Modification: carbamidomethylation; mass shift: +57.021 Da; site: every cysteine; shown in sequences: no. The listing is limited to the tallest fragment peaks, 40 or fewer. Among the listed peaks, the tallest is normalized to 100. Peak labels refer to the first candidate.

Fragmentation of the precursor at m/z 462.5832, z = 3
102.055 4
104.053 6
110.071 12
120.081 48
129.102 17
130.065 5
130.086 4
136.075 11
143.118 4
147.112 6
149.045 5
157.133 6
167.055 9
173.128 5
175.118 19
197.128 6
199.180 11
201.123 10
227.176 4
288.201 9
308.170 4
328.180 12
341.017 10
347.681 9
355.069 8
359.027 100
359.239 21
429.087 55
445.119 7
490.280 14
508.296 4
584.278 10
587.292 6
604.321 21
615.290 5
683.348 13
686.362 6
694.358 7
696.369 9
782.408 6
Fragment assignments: y1 +R at 175.118 | y2 +L at 288.201 | y3 +A at 359.239 | y4 +M at 490.280 | y5 +N at 604.321 | b5 at 584.278 | b6 +V at 683.348 | b7 +V at 782.408 | y5-NH3 at 587.292 | y6-NH3 at 686.362 | int(GIH) at 308.170 | Imm-E at 102.055 | Imm-M at 104.053 | Imm-H at 110.071 | Imm-F at 120.081
Call: FGIHEVVNMALR (0.99)
Mass error: -0.6 ppm; Protein: Arginase (A0A7M7GBS9); Organism: Nasonia vitripennis

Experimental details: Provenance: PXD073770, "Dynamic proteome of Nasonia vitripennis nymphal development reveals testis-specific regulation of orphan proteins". Sample organism: Nasonia vitripennis. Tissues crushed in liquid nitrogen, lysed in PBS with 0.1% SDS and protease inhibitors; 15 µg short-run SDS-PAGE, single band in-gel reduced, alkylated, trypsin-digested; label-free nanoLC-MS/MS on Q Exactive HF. Digestion: trypsin. Measured on Q Exactive HF.